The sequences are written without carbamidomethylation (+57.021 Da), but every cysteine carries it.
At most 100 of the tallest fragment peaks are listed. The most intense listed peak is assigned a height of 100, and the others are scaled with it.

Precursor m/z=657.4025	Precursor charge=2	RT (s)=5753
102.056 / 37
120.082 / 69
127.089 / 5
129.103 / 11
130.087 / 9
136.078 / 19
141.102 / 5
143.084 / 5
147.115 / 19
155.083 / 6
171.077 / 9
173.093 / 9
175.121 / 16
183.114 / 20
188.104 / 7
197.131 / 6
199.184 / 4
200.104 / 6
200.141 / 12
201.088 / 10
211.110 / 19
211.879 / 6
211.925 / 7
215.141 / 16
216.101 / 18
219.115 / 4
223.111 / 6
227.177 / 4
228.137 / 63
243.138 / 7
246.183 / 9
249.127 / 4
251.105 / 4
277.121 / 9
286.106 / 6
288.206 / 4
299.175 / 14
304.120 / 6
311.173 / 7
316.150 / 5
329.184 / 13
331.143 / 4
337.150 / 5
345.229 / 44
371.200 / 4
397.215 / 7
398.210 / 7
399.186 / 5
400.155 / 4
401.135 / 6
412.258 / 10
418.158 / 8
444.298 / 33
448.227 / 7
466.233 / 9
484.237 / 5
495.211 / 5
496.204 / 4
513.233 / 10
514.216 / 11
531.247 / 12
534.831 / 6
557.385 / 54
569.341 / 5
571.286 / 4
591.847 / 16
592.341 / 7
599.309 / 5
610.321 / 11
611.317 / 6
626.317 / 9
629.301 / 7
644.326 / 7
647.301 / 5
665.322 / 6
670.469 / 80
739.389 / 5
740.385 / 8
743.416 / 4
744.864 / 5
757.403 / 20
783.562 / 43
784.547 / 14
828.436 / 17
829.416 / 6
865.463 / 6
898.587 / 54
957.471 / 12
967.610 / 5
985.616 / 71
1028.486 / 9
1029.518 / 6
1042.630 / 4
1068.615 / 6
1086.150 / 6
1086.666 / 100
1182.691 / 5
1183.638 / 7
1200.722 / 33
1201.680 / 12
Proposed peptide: INTSDIILVGLR
How sure: 99%
Other candidates: none
Chemical formula: C58H104N16O18
Precursor mass error: +14.4 ppm
Share of listed intensity explained: 56%
Bonds covered: 11 of 11
Specificity: one end was not made by the enzyme
Order not shown by the fragments: none
Peak annotations:
- y1, 175.121
- NT-CO internal, 188.104
- II-CO internal, 199.184
- a2, 200.141
- b2-NH3, 211.110
- NT internal, 216.101
- II internal, 227.177
- b2, 228.137
- y2, 288.206
- b3-H2O, 311.173
- b3, 329.184
- y3, 345.229
- b4-H2O, 398.210
- b4-NH3, 399.186
- y4, 444.298
- b5-H2O, 513.233
- b5-NH3, 514.216
- b5, 531.247
- y10-H2O++, 534.831
- y5, 557.385
- y11-H2O++, 591.847
- y11-NH3++, 592.341
- b6-H2O, 626.317
- b6, 644.326
- y6, 670.469
- b7-NH3, 740.385
- y7, 783.562
- y8, 898.587
- y9-H2O, 967.610
- y9, 985.616
- y10, 1086.666
- y11-H2O, 1182.691
- y11, 1200.722

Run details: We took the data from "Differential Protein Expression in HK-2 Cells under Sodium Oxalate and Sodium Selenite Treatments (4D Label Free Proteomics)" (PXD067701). This one is from Homo sapiens. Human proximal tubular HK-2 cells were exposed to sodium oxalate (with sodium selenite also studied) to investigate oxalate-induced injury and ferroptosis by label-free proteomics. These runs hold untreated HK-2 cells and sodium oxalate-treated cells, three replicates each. Sample conditions: strain: HK-2; material: cells. Peptides were produced with trypsin as the protease. Measured on Q Exactive (HCD).